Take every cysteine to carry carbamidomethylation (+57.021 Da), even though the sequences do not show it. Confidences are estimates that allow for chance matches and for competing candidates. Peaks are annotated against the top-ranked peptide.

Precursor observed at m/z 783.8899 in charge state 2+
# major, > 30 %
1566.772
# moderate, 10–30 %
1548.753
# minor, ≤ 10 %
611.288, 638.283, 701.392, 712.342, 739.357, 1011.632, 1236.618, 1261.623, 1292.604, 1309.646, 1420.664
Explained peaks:
- y6+, 701.392
- y10+, 1236.618
- b10++, 611.288
- b11+ +A, 1292.604
- b12+ +Q, 1420.664
- precursor+, 1566.772
First choice: TQTFNHHNQLAQK
P(correct): 0.90
Molecular formula: C67H103N23O21
Monoisotopic mass: 1565.7699 Da
Cleavages seen: 5 of 12
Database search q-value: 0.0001
Source protein: Nuclear migration protein nudC (Nudc, O35685)
Location: 56-68
Taxon: Mus musculus

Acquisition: organism=Mus musculus. Sample details: treatment: proximity-dependent biotinylation of Lima1 interactors; extract: anti-biotin antibody enrichment of biotinylated peptides. Proteins were cut into peptides with trypsin. The measurements were made on timsTOF Pro. Peaks come from MaxQuant's processed lists, in which most multiply charged fragments are given as 1+.